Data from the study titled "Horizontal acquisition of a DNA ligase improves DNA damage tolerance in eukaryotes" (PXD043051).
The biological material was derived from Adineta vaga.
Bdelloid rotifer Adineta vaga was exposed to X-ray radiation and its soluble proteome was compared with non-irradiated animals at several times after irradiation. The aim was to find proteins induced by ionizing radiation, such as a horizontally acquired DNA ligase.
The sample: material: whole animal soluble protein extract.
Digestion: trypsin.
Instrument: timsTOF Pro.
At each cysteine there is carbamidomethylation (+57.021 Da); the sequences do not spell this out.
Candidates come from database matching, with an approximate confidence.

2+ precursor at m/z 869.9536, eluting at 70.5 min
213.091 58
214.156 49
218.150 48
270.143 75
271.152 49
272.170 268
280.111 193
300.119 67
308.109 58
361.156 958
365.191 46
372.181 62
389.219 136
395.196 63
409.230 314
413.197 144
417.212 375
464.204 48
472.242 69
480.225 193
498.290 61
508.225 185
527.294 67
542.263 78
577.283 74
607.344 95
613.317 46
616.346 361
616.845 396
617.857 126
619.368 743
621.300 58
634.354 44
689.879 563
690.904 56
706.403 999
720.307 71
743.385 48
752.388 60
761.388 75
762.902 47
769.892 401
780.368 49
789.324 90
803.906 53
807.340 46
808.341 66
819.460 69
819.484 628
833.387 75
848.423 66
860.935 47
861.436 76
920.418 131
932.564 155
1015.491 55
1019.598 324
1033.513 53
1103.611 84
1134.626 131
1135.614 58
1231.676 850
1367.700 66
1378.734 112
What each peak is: y2 272.170; int(CF-CO) 280.111; int(PDS) 300.119; int(CF) 308.109; b3 361.156; y3 409.230; a4 480.225; b4 508.225; y11-H2O²⁺ 607.344; int(PDSLIS) 613.317; y11²⁺ 616.346; y11²⁺+i 616.845; y5 619.368; y12²⁺ 689.879; y6 706.403; b6 720.307; y13-NH3²⁺ 761.388; y13²⁺ 769.892; b7-H2O 789.324; b7 807.340; y7 819.484; p-H2O²⁺ 860.935; p-NH3²⁺ 861.436; b8 920.418; y8 932.564; b9-H2O 1015.491; y9 1019.598; b9 1033.513; y10 1134.626; y11 1231.676; y12 1378.734
Interpretation: SLCFPDSLISPIHPR
Conf.: about even
Alternative assignments: SLCFPDSLLSPIHPR [about even]
These differ only by I and L, which have the same mass.